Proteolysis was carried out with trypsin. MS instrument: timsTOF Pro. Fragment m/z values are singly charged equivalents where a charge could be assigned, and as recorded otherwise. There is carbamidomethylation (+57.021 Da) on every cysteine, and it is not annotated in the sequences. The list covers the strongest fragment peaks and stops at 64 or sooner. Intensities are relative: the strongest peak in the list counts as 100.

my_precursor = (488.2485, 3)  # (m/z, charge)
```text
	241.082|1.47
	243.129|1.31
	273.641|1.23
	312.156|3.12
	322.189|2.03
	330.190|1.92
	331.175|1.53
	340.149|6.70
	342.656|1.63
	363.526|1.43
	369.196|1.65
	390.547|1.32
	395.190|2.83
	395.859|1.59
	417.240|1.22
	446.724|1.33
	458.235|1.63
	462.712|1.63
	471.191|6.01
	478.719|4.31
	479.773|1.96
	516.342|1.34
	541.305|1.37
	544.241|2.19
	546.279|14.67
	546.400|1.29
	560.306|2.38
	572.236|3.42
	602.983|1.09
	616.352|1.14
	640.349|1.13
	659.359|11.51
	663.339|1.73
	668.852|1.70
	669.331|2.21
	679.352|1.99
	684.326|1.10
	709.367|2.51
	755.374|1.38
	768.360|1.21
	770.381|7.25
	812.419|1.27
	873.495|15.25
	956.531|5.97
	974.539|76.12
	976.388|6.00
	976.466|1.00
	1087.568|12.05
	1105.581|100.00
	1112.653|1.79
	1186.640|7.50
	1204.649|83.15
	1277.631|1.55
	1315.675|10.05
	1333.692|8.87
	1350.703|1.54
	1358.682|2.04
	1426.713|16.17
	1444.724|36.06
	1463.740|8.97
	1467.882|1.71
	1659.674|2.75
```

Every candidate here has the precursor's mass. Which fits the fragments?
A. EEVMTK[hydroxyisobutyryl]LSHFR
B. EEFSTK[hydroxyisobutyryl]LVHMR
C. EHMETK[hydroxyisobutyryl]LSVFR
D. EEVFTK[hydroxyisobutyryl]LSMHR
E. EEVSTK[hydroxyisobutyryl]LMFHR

Answer: A

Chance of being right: 0.90
What each peak is: 1105.581 [y8]; 1204.649 [y9]; 974.539 [y7]; 873.495 [y6]; 546.279 [y4]; 1087.568 [y8-H2O]; 659.359 [y5]; 1315.675 [y10-H2O]; 1333.692 [y10]; 1186.640 [y9-H2O]; 340.149 [b3-H2O]; 471.191 [b4-H2O]; 956.531 [y7-H2O]; 572.236 [b5-H2O]; 322.189 [y2]; 330.190 [y5^2+]; 369.196 [y8^3+]; 241.082 [b2-H2O]; 273.641 [y4^2+]